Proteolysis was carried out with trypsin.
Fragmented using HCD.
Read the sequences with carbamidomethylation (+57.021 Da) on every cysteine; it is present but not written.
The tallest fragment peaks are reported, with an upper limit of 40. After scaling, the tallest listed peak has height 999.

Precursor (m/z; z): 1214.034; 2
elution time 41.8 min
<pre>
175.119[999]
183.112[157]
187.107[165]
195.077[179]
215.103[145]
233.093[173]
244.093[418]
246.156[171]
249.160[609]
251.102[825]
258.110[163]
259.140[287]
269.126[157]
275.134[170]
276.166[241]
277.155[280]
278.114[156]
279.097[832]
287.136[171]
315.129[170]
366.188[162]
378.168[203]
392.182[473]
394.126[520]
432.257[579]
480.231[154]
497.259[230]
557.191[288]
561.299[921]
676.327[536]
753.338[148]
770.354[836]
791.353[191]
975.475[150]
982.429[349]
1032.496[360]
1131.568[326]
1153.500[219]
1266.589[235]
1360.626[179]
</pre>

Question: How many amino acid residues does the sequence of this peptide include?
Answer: Residue count: 23.

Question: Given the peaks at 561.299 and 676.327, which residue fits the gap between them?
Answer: The two peaks differ by 115.028; this matches aspartate (D), residue mass 115.027.

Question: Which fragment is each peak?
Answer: {"y(1)+": 175.119, "y(2)+": 276.166, "y(4)+": 432.257, "y(5)+": 561.299, "y(6)+": 676.327, "y(7)+": 791.353, "y(9)+": 975.475, "y(10)+": 1032.496, "y(11)+": 1131.568, "y(13)+": 1360.626, "b(3)+": 258.110, "y(2)-NH3+": 259.140, "int TGQ-H2O": 269.126, "int TGQ": 287.136, "int ADQ": 315.129}

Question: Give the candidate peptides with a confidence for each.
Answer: AADQM[Oxidation]TGQTFNDVGALDDEGVTR [0.90]

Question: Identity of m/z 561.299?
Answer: m/z 561.299 = y(5)+; the last 5 residues (EGVTR), charge 1+.

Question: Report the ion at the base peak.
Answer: m/z 175.119 is assigned as y(1)+, that is, the last residue (R), charge 1+.

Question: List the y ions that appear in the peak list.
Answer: y1, y2, y4, y5, y6, y7, y9, y10, y11 and y13.